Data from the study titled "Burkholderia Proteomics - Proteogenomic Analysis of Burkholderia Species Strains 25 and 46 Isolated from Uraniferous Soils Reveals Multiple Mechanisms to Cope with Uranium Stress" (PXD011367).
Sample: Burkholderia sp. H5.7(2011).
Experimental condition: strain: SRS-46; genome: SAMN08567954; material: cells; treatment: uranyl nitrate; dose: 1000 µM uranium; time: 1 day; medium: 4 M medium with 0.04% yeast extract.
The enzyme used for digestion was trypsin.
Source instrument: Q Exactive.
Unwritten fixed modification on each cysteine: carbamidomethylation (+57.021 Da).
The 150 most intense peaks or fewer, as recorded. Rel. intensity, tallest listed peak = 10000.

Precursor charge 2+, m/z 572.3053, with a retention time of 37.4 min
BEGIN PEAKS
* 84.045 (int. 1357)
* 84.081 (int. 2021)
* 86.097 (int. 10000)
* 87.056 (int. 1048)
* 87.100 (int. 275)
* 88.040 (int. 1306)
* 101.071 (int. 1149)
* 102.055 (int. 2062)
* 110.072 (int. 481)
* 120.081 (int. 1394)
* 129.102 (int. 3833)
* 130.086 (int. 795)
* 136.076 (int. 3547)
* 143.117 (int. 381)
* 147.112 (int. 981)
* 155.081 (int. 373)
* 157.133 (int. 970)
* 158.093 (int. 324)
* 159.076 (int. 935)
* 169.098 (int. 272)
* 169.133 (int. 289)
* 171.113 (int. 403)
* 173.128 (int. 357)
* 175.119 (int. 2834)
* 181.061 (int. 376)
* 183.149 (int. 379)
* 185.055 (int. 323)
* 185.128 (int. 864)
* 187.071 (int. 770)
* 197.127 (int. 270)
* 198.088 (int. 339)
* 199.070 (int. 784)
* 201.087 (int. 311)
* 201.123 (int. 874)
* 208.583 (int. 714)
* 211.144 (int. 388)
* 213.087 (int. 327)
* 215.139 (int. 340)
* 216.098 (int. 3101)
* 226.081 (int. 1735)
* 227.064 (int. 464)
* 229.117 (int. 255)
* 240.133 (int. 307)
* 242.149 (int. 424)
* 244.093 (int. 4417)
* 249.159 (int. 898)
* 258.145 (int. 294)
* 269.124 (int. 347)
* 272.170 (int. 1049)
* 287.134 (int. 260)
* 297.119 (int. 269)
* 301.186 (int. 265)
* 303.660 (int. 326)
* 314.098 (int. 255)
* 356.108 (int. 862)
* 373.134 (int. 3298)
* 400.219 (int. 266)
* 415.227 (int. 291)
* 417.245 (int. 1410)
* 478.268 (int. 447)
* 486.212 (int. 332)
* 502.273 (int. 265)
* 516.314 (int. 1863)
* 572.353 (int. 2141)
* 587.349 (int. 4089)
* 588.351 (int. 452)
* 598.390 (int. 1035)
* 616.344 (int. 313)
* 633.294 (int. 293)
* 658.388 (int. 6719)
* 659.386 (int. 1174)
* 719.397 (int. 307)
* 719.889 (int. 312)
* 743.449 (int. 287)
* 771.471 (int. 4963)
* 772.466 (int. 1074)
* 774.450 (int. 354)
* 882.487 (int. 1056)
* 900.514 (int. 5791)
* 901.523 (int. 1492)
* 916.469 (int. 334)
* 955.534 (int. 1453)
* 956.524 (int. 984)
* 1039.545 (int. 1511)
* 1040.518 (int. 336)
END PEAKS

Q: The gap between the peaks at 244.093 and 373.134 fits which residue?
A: A difference of 129.041 is observed; it matches glutamate (E), residue mass 129.043.

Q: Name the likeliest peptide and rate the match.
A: NEELAAVLER (near certain, 99%)

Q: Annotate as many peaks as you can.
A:
immonium E-H2O 84.045
immonium L/I 86.097
a1 87.056
immonium L/I iso1 87.100
immonium E 102.055
AV-CO internal 143.117
LA-CO internal 157.133
y1-NH3 158.093
AV internal 171.113
y1 175.119
LA internal 185.128
a2 216.098
b2-H2O 226.081
b2-NH3 227.064
AAV internal 242.149
b2 244.093
y2-NH3 287.134
b3-NH3 356.108
b3 373.134
y3-NH3 400.219
y3 417.245
y4 516.314
y5 587.349
y5 iso1 588.351
y6 658.388
y6 iso1 659.386
y7 771.471
y8 900.514
y8 iso1 901.523

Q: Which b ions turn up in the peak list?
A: b2 and b3.

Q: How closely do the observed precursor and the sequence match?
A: Calculated m/z 572.3039 implies an error of +2.5 ppm.

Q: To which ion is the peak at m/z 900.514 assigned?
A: The peak at m/z 900.514 is y8: the last 8 residues (ELAAVLER), charge 1+.

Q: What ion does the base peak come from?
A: That peak, m/z 86.097, is immonium L/I: the immonium ion of leucine or isoleucine.